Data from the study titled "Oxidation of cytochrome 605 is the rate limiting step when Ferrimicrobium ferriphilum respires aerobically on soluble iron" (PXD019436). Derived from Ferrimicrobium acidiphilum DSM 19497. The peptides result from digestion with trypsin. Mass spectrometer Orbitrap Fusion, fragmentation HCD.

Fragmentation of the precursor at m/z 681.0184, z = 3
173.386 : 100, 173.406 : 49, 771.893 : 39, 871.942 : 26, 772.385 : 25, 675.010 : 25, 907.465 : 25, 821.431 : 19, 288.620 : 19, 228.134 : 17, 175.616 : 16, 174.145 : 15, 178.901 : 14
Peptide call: NLATVGSTSTSTGTAKSTGTAK (60%); something unlisted (40%)
Assignments: 228.134: b2; 675.010: precursor-H2O(3+); 771.893: y17(2+); 821.431: y18(2+); 871.942: y19(2+); 907.465: y20(2+)